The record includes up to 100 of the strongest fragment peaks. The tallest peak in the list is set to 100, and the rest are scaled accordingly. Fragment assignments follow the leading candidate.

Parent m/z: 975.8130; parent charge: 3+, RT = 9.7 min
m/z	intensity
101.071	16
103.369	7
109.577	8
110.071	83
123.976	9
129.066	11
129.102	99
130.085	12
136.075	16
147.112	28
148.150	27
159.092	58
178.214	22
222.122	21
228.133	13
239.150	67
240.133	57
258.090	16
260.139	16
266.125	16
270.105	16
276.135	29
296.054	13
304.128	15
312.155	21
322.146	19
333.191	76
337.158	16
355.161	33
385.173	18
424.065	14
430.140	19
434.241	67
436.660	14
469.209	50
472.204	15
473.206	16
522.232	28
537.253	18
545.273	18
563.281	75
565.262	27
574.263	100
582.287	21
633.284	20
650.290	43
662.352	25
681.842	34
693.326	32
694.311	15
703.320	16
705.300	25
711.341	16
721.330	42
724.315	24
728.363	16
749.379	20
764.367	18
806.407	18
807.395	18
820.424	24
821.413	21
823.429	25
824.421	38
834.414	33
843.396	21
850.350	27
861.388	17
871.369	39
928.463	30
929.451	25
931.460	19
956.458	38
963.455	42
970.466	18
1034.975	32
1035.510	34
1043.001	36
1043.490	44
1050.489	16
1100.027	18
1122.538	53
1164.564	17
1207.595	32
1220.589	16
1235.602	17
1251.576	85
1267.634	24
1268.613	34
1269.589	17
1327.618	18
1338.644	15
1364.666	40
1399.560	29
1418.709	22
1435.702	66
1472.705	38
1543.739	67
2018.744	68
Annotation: a1 (101.071), imm H (110.071), y1-18 (129.102), y1-17 (130.085), y1 (147.112), imm W (159.092), internal-NL (228.133), b2-18 (239.150), b2-17 (240.133), internal-HQ (266.125), y2 (333.191), b3-17 (355.161), internal-PSAE (385.173), y3 (434.241), b4-17 (469.209), internal-DNLE (472.204), internal-PSAEH (522.232), y4-18 (545.273), y4 (563.281), b5-17 (582.287), internal-PSAEHQ (650.290), y5 (662.352), b12(2+) (681.842), b6-17 (711.341), b6 (728.363), y6 (749.379), y7 (820.424), b7-18 (823.429), b7-17 (824.421), y8-17 (931.460), y9 (1035.510), y19(2+) (1043.001), y10 (1122.538), b11-18 (1207.595), y22(2+) (1220.589), y11 (1251.576), y23-18(2+) (1268.613), y12 (1364.666), y13 (1435.702), b13-18 (1472.705), b14-18 (1543.739)
Suggested sequence: QKDNLELPSAEHQAIESSQASVETWK
Confidence in the match: 99%
Mods: none | Molecular formula: C125H197N35O46 | Theoretical neutral mass: 2924.4152 Da | Mass error: +0.7 ppm | Share of listed intensity explained: 54% | Bonds covered: 16 of 25 | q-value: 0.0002 | Order not shown by the fragments: Q1-N4, L5-E6, P8-H12, S18-Q19

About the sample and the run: The digestion used trypsin. The instrument in this experiment was Orbitrap Fusion Lumos.